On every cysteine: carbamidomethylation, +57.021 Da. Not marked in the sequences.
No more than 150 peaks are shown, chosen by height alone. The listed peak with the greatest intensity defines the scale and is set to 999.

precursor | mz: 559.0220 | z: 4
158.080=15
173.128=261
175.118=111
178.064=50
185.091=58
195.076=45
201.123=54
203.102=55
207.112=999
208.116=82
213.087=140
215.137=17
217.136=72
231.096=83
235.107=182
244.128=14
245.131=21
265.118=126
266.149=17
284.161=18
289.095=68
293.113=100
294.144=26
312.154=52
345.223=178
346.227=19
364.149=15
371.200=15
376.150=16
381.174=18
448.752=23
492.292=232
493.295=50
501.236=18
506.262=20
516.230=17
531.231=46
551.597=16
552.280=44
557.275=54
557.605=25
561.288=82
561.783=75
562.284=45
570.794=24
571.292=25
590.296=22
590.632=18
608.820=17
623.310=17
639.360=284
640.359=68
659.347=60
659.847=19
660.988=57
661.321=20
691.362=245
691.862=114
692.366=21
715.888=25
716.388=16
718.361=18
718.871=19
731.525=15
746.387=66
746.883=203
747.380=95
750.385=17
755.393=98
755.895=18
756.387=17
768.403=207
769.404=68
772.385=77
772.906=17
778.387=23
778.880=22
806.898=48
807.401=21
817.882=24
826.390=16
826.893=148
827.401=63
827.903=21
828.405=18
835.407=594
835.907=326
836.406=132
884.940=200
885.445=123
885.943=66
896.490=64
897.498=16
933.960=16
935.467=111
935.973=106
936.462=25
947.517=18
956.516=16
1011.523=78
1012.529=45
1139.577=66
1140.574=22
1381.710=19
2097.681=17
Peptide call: AYETVCQK(+114.04)QDKEFFGLR (prob. 0.99)
PTMs: a diglycine remnant of ubiquitin on K8 | Theoretical neutral mass: 2232.0634 Da | Mass error: -2.0 ppm | Backbone bonds with an ion: 14 of 16 | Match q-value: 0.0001 | From protein: E3 ubiquitin-protein ligase RNF213 (Rnf213, E9Q555) | Location: 2899-2915 | Protein's organism: Mus musculus | Precursor neutral mass: 2232.059 Da | Order not shown by the fragments: A1-Y2, G15-L16
Ion assignments:
173.128: int. TV-28
175.118: y1
201.123: int. TV
203.102: int. ET-28
207.112: a2
208.116: a2 isotope
213.087: int. ET-18
231.096: int. ET
235.107: b2
244.128: int. DK
265.118: int. YE-28
289.095: int. CQ
293.113: int. YE
345.223: y3
346.227: y3 isotope
364.149: b3
371.200: int. QK(+114.04)
448.752: y7(2+)
492.292: y4
493.295: y4 isotope
506.262: y8(2+)
531.231: int. CQK(+114.04)
552.280: int. KEFF
557.275: y12(3+)
557.605: y12(3+) isotope
561.288: y9-18(2+)
561.783: y9-17(2+)
562.284: y9-17(2+) isotope
590.296: y13(3+)
590.632: y13(3+) isotope
639.360: y5
640.359: y5 isotope
691.362: y10(2+)
691.862: y10(2+) isotope
692.366: y10(2+) 2nd isotope
746.387: y11-18(2+)
746.883: y11-17(2+)
747.380: y11-17(2+) isotope
750.385: y6-18
755.393: y11(2+)
755.895: y11(2+) isotope
768.403: y6
769.404: y6 isotope
826.893: y12-17(2+)
827.401: y12-17(2+) isotope
827.903: y12-17(2+) 2nd isotope
828.405: y12-17(2+) 3rd isotope
835.407: y12(2+)
835.907: y12(2+) isotope
836.406: y12(2+) 2nd isotope
884.940: y13(2+)
885.445: y13(2+) isotope
885.943: y13(2+) 2nd isotope
896.490: y7
897.498: y7 isotope
935.467: y14(2+)
935.973: y14(2+) isotope
1011.523: y8
1012.529: y8 isotope
1139.577: y9
1140.574: y9 isotope
1381.710: y10

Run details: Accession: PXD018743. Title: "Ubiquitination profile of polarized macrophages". This one is from Mus musculus. Experimental condition: material: macrophages; treatment: lipopolysaccharide; extract: K-ε-GG ubiquitin remnant peptide enrichment. For digestion, trypsin was used. Fragmentation was carried out by HCD, with Q Exactive as the instrument.